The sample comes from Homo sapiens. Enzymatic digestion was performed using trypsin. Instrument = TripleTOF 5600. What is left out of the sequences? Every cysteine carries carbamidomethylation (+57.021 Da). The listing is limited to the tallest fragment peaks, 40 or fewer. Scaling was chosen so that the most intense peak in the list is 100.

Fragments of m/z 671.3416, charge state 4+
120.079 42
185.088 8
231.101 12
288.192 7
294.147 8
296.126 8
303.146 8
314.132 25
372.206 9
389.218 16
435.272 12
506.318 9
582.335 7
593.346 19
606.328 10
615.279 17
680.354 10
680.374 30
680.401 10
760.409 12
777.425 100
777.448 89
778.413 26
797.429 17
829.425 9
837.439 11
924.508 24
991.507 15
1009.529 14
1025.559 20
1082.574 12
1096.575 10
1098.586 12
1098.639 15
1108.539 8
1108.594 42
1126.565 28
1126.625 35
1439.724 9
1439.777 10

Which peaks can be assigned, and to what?
* 435.272 = y3 +FLR
* 506.318 = y4 +A
* 593.346 = y5 +S
* 680.374 = y6 +S
* 777.425 = y7 +P
* 389.218 = y7++
* 924.508 = y8 +F
* 1025.559 = y9 +T
* 1096.575 = y10 +A
* 991.507 = y19++
* 231.101 = b2 +ET
* 1126.565 = b11
* 1439.724 = b14 +PTD
* 829.425 = b16++ +FA
* 760.409 = y7-NH3
* 837.439 = b8-H2O
* 1009.529 = b10-H2O
* 1108.594 = b11-H2O
* 120.079 = immonium F

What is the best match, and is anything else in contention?
ETVSQRPGATVPTDFATFPSSAFLR
Reliability: 0.99

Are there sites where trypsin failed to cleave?
Missed sites: 0.

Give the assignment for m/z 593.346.
Peak at m/z 593.346, assigned y5: the last 5 residues (SAFLR), charge 1+.